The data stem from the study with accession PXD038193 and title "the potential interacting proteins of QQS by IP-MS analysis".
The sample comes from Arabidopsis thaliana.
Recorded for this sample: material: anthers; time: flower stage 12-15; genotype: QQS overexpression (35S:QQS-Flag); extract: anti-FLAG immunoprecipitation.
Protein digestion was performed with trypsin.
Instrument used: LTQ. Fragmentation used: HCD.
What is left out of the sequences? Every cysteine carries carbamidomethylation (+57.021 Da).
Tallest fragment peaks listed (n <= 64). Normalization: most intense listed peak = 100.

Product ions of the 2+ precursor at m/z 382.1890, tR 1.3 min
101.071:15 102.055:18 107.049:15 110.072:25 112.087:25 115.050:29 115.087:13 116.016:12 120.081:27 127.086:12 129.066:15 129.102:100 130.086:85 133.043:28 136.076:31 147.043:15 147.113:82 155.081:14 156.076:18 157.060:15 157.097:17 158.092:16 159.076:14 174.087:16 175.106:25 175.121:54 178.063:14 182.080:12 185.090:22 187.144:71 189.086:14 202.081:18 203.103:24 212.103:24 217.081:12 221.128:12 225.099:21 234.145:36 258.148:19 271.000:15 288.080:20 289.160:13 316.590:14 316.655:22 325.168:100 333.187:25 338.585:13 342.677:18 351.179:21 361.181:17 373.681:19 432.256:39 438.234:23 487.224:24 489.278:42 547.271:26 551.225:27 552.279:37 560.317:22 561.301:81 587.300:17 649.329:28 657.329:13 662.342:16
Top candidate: GGPNYQK (0.90)
Mods: none
Elemental formula: C33H50N10O11
Backbone bonds with an ion: 4 of 6
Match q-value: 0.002
Observed mass: 762.363 Da
Matched peaks:
101.071 15 immonium Q
102.055 18 none
107.049 15 none
110.072 25 none
112.087 25 none
115.050 29 b2
115.087 13 none
116.016 12 none
120.081 27 none
127.086 12 none
129.066 15 none
129.102 100 y1-H2O
130.086 85 y1-NH3
133.043 28 none
136.076 31 immonium Y
147.043 15 none
147.113 82 y1
155.081 14 none
156.076 18 none
157.060 15 none
157.097 17 none
158.092 16 none
159.076 14 none
174.087 16 none
175.106 25 none
175.121 54 none
178.063 14 none
182.080 12 none
185.090 22 none
187.144 71 none
189.086 14 none
202.081 18 none
203.103 24 none
212.103 24 b3
217.081 12 none
221.128 12 none
225.099 21 none
234.145 36 none
258.148 19 y2-NH3
271.000 15 none
288.080 20 none
289.160 13 none
316.590 14 none
316.655 22 y5-NH3^2+
325.168 100 y5^2+
333.187 25 none
338.585 13 none
342.677 18 none
351.179 21 none
361.181 17 none
373.681 19 none
432.256 39 none
438.234 23 y3
487.224 24 none
489.278 42 none
547.271 26 none
551.225 27 none
552.279 37 y4
560.317 22 none
561.301 81 none
587.300 17 none
649.329 28 y5
657.329 13 none
662.342 16 none